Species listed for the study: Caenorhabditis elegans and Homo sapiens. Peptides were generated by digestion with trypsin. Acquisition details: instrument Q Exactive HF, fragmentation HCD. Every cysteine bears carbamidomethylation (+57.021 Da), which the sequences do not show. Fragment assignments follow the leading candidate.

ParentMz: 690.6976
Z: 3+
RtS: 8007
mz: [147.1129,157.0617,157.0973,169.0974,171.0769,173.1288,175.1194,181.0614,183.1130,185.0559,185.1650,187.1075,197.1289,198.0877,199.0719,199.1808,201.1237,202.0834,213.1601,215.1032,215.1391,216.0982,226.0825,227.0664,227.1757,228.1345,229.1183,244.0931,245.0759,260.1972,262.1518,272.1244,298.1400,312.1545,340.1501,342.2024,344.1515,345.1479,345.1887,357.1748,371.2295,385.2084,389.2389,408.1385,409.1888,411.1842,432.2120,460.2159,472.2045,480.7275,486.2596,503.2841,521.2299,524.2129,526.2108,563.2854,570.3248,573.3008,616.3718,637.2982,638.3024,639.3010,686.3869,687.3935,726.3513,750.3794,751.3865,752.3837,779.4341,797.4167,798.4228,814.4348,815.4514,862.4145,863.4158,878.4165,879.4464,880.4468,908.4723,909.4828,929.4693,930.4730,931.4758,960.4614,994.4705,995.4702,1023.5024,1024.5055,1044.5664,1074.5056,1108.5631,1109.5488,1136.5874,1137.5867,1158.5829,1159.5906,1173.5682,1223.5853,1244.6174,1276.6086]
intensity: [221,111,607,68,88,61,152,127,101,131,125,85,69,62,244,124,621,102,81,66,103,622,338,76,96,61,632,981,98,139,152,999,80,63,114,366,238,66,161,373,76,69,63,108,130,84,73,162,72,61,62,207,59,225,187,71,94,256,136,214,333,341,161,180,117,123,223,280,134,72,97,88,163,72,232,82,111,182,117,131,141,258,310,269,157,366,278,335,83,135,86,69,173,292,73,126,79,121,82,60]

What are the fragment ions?
147.1129 y1, 201.1237 a2, 229.1183 b2, 342.2024 b3, 432.2120 y7++, 563.2854 y5, 726.3513 y6, 863.4158 y7, 960.4614 y8, 1074.5056 y9, 1173.5682 y10, 1244.6174 y11

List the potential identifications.
1. LDILVSNAAVNPHYGDLMK (prob. 98%)
Probable second peptide in the scan: GVDLDQLLDM[Oxidation]SR, charge 2, m/z 689.34; its peaks: 157.0973 b2, 175.1194 y1, 262.1518 y2, 272.1244 b3, 385.2084 b4, 409.1888 y3, 524.2129 y4, 637.2982 y5, 750.3794 y6